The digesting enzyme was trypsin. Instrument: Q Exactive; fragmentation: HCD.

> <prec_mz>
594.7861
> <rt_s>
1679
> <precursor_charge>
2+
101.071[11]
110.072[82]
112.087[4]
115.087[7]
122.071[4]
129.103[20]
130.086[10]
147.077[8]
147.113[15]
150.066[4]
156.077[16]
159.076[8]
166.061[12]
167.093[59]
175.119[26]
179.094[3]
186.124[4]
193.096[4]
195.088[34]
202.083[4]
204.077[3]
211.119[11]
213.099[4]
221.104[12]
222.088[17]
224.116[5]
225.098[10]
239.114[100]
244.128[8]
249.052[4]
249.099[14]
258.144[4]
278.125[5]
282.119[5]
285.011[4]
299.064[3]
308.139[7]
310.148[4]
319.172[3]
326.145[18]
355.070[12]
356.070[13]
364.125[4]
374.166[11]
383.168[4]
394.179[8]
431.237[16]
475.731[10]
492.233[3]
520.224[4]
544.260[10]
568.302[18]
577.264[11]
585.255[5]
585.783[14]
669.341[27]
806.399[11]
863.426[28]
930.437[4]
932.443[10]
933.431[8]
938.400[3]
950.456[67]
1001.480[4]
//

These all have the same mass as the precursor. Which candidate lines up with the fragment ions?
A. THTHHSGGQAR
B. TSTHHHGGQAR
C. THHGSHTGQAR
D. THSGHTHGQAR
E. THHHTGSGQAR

Best fit: D

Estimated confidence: 99%
Peaks accounted for:
175.12 y1
431.24 y4
568.30 y5
669.34 y6
806.40 y7
863.43 y8
950.46 y9
475.73 y9(2+)
544.26 y10(2+)
239.11 b2
326.15 b3
383.17 b4
520.22 b5
932.44 y9-H2O
933.43 y9-NH3
221.10 b2-H2O
308.14 b3-H2O
211.12 a2
492.23 a5
585.78 prec-H2O(2+)
167.09 GH-CO internal
195.09 GH internal
225.10 HS internal
282.12 HSG internal
101.07 imm Q
110.07 imm H
112.09 imm R-NH3